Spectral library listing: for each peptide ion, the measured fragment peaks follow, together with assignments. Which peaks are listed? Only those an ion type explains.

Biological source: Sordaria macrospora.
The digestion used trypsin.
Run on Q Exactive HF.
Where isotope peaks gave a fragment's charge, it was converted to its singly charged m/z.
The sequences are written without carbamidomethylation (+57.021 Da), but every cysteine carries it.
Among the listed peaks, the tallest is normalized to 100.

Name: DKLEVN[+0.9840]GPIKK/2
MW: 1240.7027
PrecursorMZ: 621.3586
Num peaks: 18
86.097 10 immonium L/I
129.103 100 y1-H2O+
130.087 11 y1-NH3+
147.113 22 y1+
226.119 49 b2-H2O+
244.130 36 b2+
275.208 19 y2+
339.202 23 b3-H2O+
357.213 23 b3+
486.257 17 b4+
542.367 57 y5+
585.324 12 b5+
657.394 48 y6+
700.353 13 b6+
756.462 23 y7+
867.490 12 y8-H2O+
885.505 38 y8+
998.591 46 y9+
Confidence: very strong, 99%

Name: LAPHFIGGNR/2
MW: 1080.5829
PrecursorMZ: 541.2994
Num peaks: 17
86.097 45 immonium L/I
110.072 16 immonium H
120.081 7 immonium F
157.134 12 a2+
175.119 13 y1+
185.129 7 b2+
207.125 13 int PH-CO
235.119 66 int PH
257.138 3 int HF-CO
285.135 8 int HF
306.158 3 int APH
382.188 8 int PHF
403.205 20 y4+
516.291 38 y5+
663.359 81 y6+
800.418 100 y7+
897.471 95 y8+
Confidence: very strong, 99%